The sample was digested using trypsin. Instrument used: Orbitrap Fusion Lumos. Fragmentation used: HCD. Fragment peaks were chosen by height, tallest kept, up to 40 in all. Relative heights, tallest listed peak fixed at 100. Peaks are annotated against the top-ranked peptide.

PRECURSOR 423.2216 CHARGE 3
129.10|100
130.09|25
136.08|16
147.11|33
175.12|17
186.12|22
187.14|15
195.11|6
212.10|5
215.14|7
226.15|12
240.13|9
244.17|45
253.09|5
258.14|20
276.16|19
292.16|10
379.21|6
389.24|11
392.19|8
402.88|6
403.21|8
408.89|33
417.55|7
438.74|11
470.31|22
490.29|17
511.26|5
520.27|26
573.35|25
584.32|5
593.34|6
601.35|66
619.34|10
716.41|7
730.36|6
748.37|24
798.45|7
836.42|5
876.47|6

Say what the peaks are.
y1 147.11; y2 276.16; y3 389.24; y4 490.29; y6 748.37; y7 876.47; y7++ 438.74; y8++ 520.27; y9++ 584.32; b3 392.19; y1-H2O 129.10; y1-NH3 130.09; y2-H2O 258.14; y6-H2O 730.36; y8-H2O++ 511.26; b2-NH3 212.10; p-NH3+++ 417.55; immonium Y 136.08

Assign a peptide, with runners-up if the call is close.
(carb)-GKYKEETIEK, very likely